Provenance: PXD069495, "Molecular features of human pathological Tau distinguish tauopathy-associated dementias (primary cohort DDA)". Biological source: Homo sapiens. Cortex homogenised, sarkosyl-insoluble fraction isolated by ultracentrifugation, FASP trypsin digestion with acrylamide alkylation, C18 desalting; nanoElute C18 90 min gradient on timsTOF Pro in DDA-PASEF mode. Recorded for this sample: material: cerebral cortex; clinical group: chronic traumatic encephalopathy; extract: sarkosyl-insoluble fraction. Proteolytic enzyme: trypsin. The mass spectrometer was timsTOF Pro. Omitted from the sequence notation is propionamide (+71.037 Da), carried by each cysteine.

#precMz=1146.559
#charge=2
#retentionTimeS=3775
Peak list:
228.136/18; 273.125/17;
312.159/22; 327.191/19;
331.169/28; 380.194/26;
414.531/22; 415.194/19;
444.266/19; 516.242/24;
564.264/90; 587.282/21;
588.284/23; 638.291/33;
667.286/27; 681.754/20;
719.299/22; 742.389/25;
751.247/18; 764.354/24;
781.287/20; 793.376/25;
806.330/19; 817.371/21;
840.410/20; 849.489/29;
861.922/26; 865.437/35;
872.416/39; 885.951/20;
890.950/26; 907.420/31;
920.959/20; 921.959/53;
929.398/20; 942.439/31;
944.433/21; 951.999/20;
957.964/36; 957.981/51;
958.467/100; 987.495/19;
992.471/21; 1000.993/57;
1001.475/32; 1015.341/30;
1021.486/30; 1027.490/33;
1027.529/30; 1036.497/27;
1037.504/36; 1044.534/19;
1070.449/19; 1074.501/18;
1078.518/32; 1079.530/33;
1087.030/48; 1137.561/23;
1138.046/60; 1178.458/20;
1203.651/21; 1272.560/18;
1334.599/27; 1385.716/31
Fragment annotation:
564.264  y6
793.376  y9 +SAA
907.420  y10 +N
840.410  b10
987.495  b11 +F
1044.534  b12 +G
587.282  b13(2+) +E
1385.716  b15 +VL
921.959  b20(2+)
1000.993  b22(2+) +AS
1036.497  b23(2+) +A
1087.030  b24(2+) +T
1027.490  b12-NH3
992.471  b22-NH3(2+)
1078.518  b24-NH3(2+)
1137.561  precursor-H2O(2+)
1138.046  precursor-NH3(2+)
Likeliest peptide: VGGTKPAGGDFGEVLNSAANASATT 90%
Mods: none
Formula: C96H154N28O37
Matched intensity: 33%
Protein match: Tumor protein D52 (TPD52, P55327)
Protein positions: 188-212
Species: Homo sapiens
Cleavage: one end was not made by the enzyme
Order not fixed by the main ion series: V1-D10, V14-L15, S17-A19, A21-S22